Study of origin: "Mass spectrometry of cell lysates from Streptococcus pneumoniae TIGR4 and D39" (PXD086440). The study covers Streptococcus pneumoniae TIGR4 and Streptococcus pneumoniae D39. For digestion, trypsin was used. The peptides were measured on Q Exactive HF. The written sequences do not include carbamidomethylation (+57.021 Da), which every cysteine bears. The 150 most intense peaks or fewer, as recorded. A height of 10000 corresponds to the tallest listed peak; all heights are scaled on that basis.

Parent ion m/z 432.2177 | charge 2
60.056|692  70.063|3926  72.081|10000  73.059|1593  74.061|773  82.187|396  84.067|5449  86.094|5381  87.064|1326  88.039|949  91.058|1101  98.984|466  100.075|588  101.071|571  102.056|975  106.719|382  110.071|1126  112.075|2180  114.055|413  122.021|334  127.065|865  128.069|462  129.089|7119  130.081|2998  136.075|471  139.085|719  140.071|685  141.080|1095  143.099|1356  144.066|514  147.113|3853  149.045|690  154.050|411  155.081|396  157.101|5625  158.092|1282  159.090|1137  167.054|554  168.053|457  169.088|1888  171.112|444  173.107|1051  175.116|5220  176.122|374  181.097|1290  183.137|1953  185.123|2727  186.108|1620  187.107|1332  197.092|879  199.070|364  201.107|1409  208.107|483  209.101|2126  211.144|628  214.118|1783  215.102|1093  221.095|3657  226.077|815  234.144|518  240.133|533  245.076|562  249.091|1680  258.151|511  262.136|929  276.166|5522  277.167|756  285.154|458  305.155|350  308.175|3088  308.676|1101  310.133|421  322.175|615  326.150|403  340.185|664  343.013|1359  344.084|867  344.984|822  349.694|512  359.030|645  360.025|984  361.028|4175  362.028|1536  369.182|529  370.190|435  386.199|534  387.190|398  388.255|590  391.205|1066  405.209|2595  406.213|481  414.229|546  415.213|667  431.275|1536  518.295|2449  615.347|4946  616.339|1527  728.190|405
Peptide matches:
1. M[Oxidation]TPLETR | 0.99
PTMs: oxidation on M1; Theoretical neutral mass: 862.4219 Da; Precursor error: -1.2 ppm; Share of listed intensity explained: 31%; Cleavages seen: 5 of 6; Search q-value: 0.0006; From protein: Alpha-galactosidase (aga, A0A0H2ZLX3); Residues: 579-585; Organism: Streptococcus pneumoniae; Neutral mass: 862.421 Da; Order not fixed by the main ion series: M1-T2
Peaks accounted for: 70.063 immonium P | 74.061 immonium T | 86.094 immonium L/I | 102.056 immonium E | 158.092 y1-NH3 | 175.116 y1 | 221.095 a2 | 249.091 b2 | 276.166 y2 | 277.167 y2 M+1 | 308.175 y5^2 | 308.676 y5^2 M+1 | 322.175 PLE-H2O internal | 340.185 PLE internal | 349.694 y6-H2O^2 | 405.209 y3 | 406.213 y3 M+1 | 518.295 y4 | 615.347 y5